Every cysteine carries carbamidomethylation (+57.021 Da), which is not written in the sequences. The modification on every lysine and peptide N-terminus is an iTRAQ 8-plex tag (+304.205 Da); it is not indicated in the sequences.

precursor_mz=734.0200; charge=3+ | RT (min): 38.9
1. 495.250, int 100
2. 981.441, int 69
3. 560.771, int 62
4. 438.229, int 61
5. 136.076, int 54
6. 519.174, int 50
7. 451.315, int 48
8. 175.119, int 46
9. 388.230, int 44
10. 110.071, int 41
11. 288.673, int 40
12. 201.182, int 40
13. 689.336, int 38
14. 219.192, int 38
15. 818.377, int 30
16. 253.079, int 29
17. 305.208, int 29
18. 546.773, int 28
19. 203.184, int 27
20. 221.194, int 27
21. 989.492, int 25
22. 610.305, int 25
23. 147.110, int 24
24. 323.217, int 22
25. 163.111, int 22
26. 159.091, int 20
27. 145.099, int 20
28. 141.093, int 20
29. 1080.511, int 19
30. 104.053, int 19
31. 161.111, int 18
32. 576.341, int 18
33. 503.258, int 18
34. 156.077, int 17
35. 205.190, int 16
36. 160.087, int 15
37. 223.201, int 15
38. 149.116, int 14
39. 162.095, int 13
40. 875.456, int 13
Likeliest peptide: RDPSDNMVYEWDVNR (confident)
Calculated mass: 2199.0322 Da | Intensity explained: 55% | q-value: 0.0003 | Protein: Putative HIV Tat-specific factor 1-like (C7M84_003459, A0A3R7PV04)
Ions assigned:
- 104.053: imm(M)
- 136.076: imm(Y)
- 159.091: imm(W)
- 175.119: y1
- 288.673: b2^2+
- 388.230: y3
- 438.229: b5^2+
- 495.250: b6^2+
- 503.258: y4
- 560.771: b7^2+
- 576.341: b2
- 610.305: b8^2+
- 689.336: y5
- 818.377: y6
- 875.456: b5
- 981.441: y7
- 989.492: b6
- 1080.511: y8

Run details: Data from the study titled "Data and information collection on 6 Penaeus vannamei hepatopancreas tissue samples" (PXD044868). The specimen is from Penaeus vannamei. Sample details: material: hepatopancreas; treatment: white spot syndrome virus infection; time: 12 h post infection. Proteolysis was carried out with trypsin. Spectra from Q Exactive HF.